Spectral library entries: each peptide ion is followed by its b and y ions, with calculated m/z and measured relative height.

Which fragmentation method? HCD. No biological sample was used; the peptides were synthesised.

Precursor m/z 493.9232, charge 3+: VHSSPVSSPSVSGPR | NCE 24
1. (175.119, 12) y1
2. (237.135, 78) b2
3. (254.629, 83) b5 2+
4. (258.150, 16) y5 2+
5. (272.172, 14) y2
6. (304.164, 43) b6 2+
7. (324.167, 21) b3
8. (329.193, 136) y3
9. (347.680, 53) b7 2+
10. (350.193, 999) y7 2+
11. (391.196, 8) b8 2+
12. (393.709, 135) y8 2+
13. (411.199, 90) b4
14. (416.225, 361) y4
15. (437.225, 7) y9 2+
16. (483.238, 23) b10 2+
17. (508.251, 129) b5
18. (515.294, 163) y5
19. (535.285, 7) y11 2+
20. (576.288, 20) b12 2+
21. (602.326, 298) y6
22. (607.320, 234) b6
23. (653.325, 6) b14 2+
24. (690.847, 16) y14 2+
25. (694.352, 115) b7
26. (699.378, 644) y7
27. (781.384, 244) b8
28. (873.442, 156) y9
29. (965.469, 29) b10

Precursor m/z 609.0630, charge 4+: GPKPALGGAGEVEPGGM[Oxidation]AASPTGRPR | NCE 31
1. (155.081, 55) b2
2. (175.119, 125) y1
3. (283.176, 65) b3
4. (339.700, 29) b8 2+
5. (375.219, 24) b9 2+
6. (403.730, 28) b10 2+
7. (424.216, 398) y13 3+
8. (451.266, 25) b5
9. (456.754, 57) y9 2+
10. (468.251, 91) b11 2+
11. (517.785, 22) b12 2+
12. (558.783, 21) y11 2+
13. (562.274, 27) y17 3+
14. (564.350, 54) b6
15. (582.306, 27) b13 2+
16. (587.293, 123) y12 2+
17. (621.372, 33) b7
18. (635.820, 999) y13 2+
19. (659.344, 101) b15 2+
20. (678.393, 98) b8
21. (685.341, 24) y22 3+
22. (700.341, 297) y14 2+
23. (749.430, 73) b9
24. (749.875, 189) y15 2+
25. (761.372, 98) b17 2+
26. (806.452, 73) b10
27. (814.396, 77) y16 2+
28. (842.907, 113) y17 2+
29. (935.495, 130) b11
30. (1034.563, 26) b12
31. (1163.605, 35) b13

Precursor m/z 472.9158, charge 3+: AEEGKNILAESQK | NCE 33
1. (147.113, 245) y1
2. (201.087, 597) b2
3. (275.171, 94) y2
4. (281.645, 25) y5 2+
5. (330.130, 41) b3
6. (338.187, 11) y6 2+
7. (362.203, 495) y3
8. (371.690, 14) b7 2+
9. (387.151, 19) b4
10. (463.751, 9) b9 2+
11. (491.246, 515) y4
12. (515.246, 90) b5
13. (515.798, 24) y9 2+
14. (544.309, 67) y10 2+
15. (562.283, 999) y5
16. (608.830, 83) y11 2+
17. (629.289, 365) b6
18. (673.352, 28) y12 2+
19. (675.367, 316) y6
20. (742.373, 416) b7
21. (788.451, 73) y7
22. (855.457, 31) b8
23. (902.494, 83) y8

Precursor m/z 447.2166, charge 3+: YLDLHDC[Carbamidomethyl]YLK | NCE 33
1. (147.113, 706) y1
2. (260.197, 470) y2
3. (277.155, 72) b2
4. (392.182, 47) b3
5. (418.192, 999) y6 2+
6. (423.260, 61) y3
7. (474.734, 428) y7 2+
8. (532.247, 503) y8 2+
9. (583.291, 203) y4
10. (588.790, 400) y9 2+
11. (698.318, 470) y5
12. (835.377, 362) y6
13. (917.382, 199) b7
14. (948.461, 73) y7
15. (1063.488, 72) y8
16. (1080.446, 11) b8

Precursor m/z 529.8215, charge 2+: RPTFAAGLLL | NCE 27
1. (132.102, 86) y1
2. (245.186, 228) y2
3. (254.161, 6) b2
4. (322.679, 12) b6 2+
5. (351.190, 85) b7 2+
6. (358.270, 3) y3
7. (407.732, 116) b8 2+
8. (415.292, 1) y4
9. (464.274, 39) b9 2+
10. (486.329, 2) y5
11. (502.277, 9) b4
12. (573.314, 20) b5
13. (644.352, 32) b6
14. (701.373, 366) b7
15. (814.457, 999) b8
16. (927.541, 196) b9

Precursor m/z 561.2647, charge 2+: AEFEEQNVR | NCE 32
1. (175.119, 143) y1
2. (201.087, 597) b2
3. (258.648, 6) y4 2+
4. (274.187, 71) y2
5. (323.169, 8) y5 2+
6. (348.155, 82) b3
7. (387.691, 4) y6 2+
8. (388.230, 158) y3
9. (461.225, 107) y7 2+
10. (477.198, 22) b4
11. (516.289, 346) y4
12. (606.241, 6) b5
13. (645.331, 898) y5
14. (774.374, 746) y6
15. (921.442, 999) y7
16. (1050.485, 23) y8

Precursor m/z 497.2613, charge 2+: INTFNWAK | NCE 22
1. (147.113, 60) y1
2. (218.150, 45) y2
3. (228.134, 491) b2
4. (329.182, 95) b3
5. (333.174, 6) y5 2+
6. (383.698, 25) y6 2+
7. (404.229, 42) y3
8. (440.719, 44) y7 2+
9. (476.250, 4) b4
10. (518.272, 144) y4
11. (590.293, 9) b5
12. (665.341, 242) y5
13. (766.388, 999) y6
14. (776.373, 12) b6
15. (847.410, 12) b7
16. (880.431, 558) y7

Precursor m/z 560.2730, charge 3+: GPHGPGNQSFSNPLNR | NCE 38
1. (155.081, 74) b2
2. (175.119, 172) y1
3. (250.153, 171) y4 2+
4. (289.162, 123) y2
5. (292.140, 104) b3
6. (307.174, 12) y5 2+
7. (309.143, 73) b7 2+
8. (349.162, 108) b4
9. (373.172, 53) b8 2+
10. (402.246, 138) y3
11. (416.688, 29) b9 2+
12. (446.215, 36) b5
13. (499.299, 999) y4
14. (503.236, 97) b6
15. (613.342, 267) y5
16. (617.279, 143) b7
17. (700.374, 689) y6
18. (745.338, 65) b8
19. (832.370, 77) b9
20. (847.442, 323) y7
21. (934.474, 204) y8
22. (979.438, 20) b10
23. (1066.470, 11) b11
24. (1180.513, 10) b12

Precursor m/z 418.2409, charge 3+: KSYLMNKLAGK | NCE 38
1. (147.113, 494) y1
2. (194.631, 7) y4 2+
3. (204.134, 962) y2
4. (216.134, 78) b2
5. (258.679, 22) y5 2+
6. (275.171, 999) y3
7. (379.198, 98) b3
8. (381.221, 35) y7 2+
9. (388.255, 646) y4
10. (437.763, 32) y8 2+
11. (492.282, 156) b4
12. (516.350, 224) y5
13. (623.322, 55) b5
14. (630.393, 210) y6
15. (737.365, 26) b6
16. (761.434, 214) y7
17. (874.518, 97) y8

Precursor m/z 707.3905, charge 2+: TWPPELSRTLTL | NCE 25
1. (132.102, 1) y1
2. (233.150, 6) y2
3. (288.134, 74) b2
4. (385.187, 5) b3
5. (515.301, 27) y9 2+
6. (563.827, 999) y10 2+
7. (591.319, 3) b10 2+
8. (656.867, 3) y11 2+
9. (690.414, 6) y6
10. (724.366, 3) b6
11. (803.499, 10) y7
12. (932.541, 5) y8
13. (1029.594, 48) y9
14. (1126.647, 97) y10
15. (1181.631, 2) b10
16. (1282.679, 1) b11